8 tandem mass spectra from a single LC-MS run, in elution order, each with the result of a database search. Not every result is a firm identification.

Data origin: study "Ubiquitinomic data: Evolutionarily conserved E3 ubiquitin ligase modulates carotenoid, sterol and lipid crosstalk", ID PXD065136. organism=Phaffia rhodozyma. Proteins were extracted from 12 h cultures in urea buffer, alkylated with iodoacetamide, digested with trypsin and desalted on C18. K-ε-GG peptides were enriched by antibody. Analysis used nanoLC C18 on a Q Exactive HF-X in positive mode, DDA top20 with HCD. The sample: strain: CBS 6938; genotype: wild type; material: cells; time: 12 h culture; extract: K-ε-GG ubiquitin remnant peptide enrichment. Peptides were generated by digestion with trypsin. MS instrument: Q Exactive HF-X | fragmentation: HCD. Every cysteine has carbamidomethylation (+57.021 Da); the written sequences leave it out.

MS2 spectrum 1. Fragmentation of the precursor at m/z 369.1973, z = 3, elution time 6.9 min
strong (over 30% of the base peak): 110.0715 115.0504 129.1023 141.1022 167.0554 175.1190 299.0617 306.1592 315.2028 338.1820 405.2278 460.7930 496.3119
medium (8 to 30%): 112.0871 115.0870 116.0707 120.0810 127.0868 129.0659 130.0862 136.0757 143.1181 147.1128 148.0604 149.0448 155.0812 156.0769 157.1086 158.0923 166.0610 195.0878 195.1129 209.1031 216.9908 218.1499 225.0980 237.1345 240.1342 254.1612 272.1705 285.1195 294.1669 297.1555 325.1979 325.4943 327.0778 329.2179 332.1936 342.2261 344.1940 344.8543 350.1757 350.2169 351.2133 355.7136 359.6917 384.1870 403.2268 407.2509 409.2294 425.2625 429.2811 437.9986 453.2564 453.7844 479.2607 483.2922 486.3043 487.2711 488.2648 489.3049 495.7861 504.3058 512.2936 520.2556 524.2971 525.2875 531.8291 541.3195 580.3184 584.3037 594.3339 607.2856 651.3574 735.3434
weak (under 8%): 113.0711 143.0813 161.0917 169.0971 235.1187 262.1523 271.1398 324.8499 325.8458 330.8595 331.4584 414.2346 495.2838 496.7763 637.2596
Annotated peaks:
175.12 y(1) +R
306.16 y(2) +M
405.23 y(3) +V
520.26 y(4) +D
607.29 y(5) +S
735.34 y(6) +Q
157.11 y(1)-H2O
158.09 y(1)-NH3
112.09 immonium R-NH3
Top hit: KK(+114.04)QSDVMR
Confidence: medium
Alternatives: K(+114.04)KQSDVMR, very low

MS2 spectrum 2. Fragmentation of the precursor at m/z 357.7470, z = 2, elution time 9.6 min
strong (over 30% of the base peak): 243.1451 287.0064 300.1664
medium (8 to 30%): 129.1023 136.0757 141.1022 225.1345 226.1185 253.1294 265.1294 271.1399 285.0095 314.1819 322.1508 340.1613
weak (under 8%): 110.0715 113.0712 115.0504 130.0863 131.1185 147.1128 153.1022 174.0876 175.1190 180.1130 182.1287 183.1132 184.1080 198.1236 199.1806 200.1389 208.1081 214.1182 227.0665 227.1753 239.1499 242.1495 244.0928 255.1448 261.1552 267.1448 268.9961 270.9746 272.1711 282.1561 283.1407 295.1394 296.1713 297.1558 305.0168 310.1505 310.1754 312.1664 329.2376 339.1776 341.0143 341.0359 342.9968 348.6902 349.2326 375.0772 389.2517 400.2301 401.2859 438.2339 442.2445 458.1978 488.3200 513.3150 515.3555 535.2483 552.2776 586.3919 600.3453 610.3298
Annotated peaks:
147.11 y(1) +K
515.36 y(5)
586.39 y(6) +A
200.14 b(2) +KA
129.10 y(1)-H2O
130.09 y(1)-NH3
182.13 b(2)-H2O
183.11 b(2)-NH3
349.23 p-NH3++
Top hit: KAILAAK
Confidence: fairly high

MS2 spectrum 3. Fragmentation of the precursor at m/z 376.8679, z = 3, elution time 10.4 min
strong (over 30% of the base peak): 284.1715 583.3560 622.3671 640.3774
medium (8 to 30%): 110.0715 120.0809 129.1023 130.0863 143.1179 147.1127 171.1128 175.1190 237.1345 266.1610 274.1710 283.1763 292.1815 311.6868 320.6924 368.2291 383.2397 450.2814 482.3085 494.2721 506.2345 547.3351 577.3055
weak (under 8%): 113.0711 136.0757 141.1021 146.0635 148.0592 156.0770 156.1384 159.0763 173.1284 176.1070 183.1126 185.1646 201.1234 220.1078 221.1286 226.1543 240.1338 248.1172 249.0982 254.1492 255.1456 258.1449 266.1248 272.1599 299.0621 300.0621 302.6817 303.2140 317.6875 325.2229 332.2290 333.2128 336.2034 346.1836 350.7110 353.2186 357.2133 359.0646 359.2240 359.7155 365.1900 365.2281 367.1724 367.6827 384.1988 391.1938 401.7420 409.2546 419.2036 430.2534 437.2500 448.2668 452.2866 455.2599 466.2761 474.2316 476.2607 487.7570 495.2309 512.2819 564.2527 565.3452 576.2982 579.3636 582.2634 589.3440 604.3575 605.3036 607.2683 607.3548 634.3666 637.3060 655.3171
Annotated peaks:
175.12 y(1) +R
303.21 y(2) +K
450.28 y(3) +F
547.34 y(4) +P
274.17 y(4)++
634.37 y(5) +S
317.69 y(5)++
266.12 b(2) +HQ
367.17 b(3) +T
495.23 b(4) +Q
248.12 b(4)++
582.26 b(5) +S
487.76 y(8)-NH3++
249.10 b(2)-NH3
564.25 b(5)-H2O
110.07 immonium H
120.08 immonium F
Top hit: HQTQSPFKR
Confidence: fairly high
Apparently also in the isolation window: LGTVVHK, 2+, precursor 377.23. Ions: y(1) 147.11, b(2) 171.11, b(3) 272.16, y(2) 284.17, y(3) 383.24, y(4) 482.31, y(5) 583.36, b(6) 607.35, y(6) 640.38

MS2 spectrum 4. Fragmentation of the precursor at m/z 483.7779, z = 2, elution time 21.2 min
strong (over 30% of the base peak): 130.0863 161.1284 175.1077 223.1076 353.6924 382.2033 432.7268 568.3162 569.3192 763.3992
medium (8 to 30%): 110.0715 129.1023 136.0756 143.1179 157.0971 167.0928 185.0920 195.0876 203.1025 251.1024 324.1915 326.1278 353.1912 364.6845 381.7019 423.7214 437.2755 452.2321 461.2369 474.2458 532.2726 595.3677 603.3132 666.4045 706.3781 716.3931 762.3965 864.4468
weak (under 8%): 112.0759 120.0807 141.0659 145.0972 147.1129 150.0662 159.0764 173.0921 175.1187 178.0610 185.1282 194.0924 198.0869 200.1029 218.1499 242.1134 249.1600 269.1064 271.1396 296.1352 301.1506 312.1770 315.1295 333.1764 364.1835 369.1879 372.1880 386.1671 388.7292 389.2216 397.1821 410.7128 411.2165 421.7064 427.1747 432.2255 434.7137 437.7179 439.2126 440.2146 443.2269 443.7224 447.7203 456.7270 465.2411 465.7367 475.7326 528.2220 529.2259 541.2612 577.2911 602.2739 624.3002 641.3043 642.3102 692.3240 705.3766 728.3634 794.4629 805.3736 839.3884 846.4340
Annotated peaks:
175.12 y(1) +R
312.18 y(2) +H
595.37 y(5) +IGL
666.40 y(6) +A
794.46 y(7) +Q
173.09 b(2) +TA
301.15 b(3) +Q
372.19 b(4) +A
389.22 y(7)-NH3++
145.10 a(2)
110.07 immonium H
Top hit: TAQAIGLHR
Confidence: fairly high

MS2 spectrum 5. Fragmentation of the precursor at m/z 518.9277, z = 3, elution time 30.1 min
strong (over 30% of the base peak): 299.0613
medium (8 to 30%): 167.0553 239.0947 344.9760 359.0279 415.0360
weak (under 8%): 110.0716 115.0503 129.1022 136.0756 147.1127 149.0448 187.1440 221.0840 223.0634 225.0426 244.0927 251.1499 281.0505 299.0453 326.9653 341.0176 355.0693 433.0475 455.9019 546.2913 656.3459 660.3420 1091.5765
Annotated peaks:
147.11 y(1) +K
656.35 y(10)++
115.05 b(2) +GG
244.09 b(3) +E
129.10 y(1)-H2O
110.07 immonium H
Top hit: GGEAK(+114.04)QVHEMLNK
Confidence: fairly high

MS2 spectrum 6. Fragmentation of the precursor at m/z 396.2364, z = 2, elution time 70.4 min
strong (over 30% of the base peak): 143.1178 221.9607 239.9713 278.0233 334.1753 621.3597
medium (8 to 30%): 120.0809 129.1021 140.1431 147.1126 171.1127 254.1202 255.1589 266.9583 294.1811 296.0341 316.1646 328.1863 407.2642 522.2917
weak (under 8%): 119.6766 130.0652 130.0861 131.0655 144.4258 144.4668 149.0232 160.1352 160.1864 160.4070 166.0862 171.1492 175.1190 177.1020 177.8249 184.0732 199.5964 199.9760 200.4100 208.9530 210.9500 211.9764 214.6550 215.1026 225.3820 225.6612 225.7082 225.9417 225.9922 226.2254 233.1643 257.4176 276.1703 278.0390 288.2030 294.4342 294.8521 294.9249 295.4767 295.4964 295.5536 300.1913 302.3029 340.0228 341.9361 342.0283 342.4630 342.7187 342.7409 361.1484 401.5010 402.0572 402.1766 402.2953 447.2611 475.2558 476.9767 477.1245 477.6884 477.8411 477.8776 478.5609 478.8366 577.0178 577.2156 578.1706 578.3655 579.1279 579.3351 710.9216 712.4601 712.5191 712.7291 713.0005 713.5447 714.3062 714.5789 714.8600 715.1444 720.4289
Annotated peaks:
147.11 y(1) +K
294.18 y(2) +F
407.26 y(3) +L
522.29 y(4) +D
621.36 y(5) +V
720.43 y(6) +V
171.11 b(2) +AV
129.10 y(1)-H2O
130.09 y(1)-NH3
276.17 y(2)-H2O
143.12 a(2)
328.19 int VDL
475.26 int VDLF
120.08 immonium F
Top hit: AVVDLFK
Confidence: high

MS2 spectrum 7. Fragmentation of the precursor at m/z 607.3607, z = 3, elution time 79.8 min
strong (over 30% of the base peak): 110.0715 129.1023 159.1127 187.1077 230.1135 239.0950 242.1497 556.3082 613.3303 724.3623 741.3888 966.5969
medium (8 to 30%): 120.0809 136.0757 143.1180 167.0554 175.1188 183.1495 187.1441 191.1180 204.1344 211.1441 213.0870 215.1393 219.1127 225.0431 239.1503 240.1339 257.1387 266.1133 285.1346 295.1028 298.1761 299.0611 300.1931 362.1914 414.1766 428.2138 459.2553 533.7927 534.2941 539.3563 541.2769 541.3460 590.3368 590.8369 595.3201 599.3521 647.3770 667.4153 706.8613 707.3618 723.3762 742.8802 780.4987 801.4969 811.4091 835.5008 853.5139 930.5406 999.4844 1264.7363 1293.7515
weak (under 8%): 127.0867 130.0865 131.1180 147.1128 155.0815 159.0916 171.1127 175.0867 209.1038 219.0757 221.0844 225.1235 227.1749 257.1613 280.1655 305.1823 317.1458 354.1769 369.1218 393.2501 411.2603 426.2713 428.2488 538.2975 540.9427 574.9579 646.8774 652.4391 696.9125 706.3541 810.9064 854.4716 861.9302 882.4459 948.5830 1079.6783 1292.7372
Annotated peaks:
147.11 y(1) +K
204.13 y(2) +G
305.18 y(3) +T
459.26 y(5) +PG
556.31 y(6) +P
613.33 y(7) +G
741.39 y(8) +Q
854.47 y(9) +I
1264.74 y(13)
696.91 y(14)++ +K
187.11 b(2) +SV
300.19 b(3) +L
428.25 b(4) +Q
853.51 b(8)
966.60 b(9) +L
1079.68 b(10) +I
129.10 y(1)-H2O
130.09 y(1)-NH3
538.30 y(6)-H2O
595.32 y(7)-H2O
723.38 y(8)-H2O
724.36 y(8)-NH3
362.19 y(8)-H2O++
835.50 b(8)-H2O
948.58 b(9)-H2O
159.11 a(2)
280.17 int PLS-H2O
298.18 int PLS
411.26 int PLSL
426.27 int KPLS
Top hit: SVLQKPLSLIQGPPGTGK
Confidence: high

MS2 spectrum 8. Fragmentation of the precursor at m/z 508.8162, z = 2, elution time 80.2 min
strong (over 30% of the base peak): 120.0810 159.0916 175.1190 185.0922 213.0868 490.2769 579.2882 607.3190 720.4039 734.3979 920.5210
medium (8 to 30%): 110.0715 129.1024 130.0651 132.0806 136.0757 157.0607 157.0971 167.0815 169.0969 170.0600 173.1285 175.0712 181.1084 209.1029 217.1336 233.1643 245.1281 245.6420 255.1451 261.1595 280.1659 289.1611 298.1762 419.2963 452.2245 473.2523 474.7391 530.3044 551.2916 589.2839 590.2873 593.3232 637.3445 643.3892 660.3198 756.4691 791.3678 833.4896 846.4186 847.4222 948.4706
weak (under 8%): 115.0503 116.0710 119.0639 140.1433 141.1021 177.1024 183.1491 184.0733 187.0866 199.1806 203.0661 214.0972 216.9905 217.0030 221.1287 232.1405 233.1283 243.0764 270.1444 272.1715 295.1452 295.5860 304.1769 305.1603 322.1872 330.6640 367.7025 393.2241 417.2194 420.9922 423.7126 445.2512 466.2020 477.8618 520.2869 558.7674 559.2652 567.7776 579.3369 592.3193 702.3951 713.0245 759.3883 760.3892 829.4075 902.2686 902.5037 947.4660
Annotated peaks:
175.12 y(1) +R
232.14 y(2) +G
289.16 y(3) +G
417.22 y(4) +Q
530.30 y(5) +I
643.39 y(6) +L
756.47 y(7) +I
261.16 b(2) +IF
233.16 a(2)
120.08 immonium F
Top hit: IFILIQGGR
Confidence: fairly high
Apparently also in the isolation window: HALEGAPDPFPAFR, 3+, precursor 508.92. Ions: b(2) 209.10, b(3) 322.19, y(3) 393.22, y(4) 490.28, b(6) 579.29, y(5) 637.34, y(6) 734.40, b(8) 791.37